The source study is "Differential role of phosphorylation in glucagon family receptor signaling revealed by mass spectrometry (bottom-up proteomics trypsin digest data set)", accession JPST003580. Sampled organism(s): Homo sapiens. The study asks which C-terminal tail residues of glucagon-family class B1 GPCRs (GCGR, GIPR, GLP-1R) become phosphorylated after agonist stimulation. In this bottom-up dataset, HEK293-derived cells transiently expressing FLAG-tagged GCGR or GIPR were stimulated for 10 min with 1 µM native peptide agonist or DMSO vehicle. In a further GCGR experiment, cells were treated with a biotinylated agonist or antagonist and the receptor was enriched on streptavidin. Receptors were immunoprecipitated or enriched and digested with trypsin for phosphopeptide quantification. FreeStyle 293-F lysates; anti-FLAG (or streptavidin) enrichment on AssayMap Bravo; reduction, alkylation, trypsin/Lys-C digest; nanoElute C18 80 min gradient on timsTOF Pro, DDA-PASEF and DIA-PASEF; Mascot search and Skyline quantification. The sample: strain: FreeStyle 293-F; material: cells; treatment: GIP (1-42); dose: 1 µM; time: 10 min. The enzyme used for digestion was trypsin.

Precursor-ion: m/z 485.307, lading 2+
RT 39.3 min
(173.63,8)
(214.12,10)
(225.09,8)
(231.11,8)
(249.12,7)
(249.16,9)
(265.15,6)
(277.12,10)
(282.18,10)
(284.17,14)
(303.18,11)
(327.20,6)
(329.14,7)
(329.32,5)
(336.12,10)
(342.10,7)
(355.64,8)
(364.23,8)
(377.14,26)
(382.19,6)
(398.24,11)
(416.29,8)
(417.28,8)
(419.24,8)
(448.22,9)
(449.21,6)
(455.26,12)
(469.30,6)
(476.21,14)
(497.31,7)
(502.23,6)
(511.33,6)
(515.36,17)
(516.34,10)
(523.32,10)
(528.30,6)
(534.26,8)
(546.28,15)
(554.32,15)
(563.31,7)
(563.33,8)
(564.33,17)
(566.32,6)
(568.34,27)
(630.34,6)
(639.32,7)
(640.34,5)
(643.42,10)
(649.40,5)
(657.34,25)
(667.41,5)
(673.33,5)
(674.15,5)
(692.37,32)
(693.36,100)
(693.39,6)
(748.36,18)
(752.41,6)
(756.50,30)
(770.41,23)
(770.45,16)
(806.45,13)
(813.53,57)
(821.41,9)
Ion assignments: [(214.12, "b2"), (327.20, "b3"), (398.24, "int(GLQV)"), (416.29, "y4"), (455.26, "b4"), (515.36, "y5"), (554.32, "b5"), (643.42, "y6"), (756.50, "y7"), (813.53, "y8")]
Call: [Carbamidomethyl]-VGLQVVAVK
Estimated confidence: highly likely
Could also be: none in contention
Modifications: carbamidomethylation on the N-terminus; Theoretical neutral mass: 968.6019 Da; Explained intensity: 21%; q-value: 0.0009; Species: Homo sapiens; Neutral mass: 968.599 Da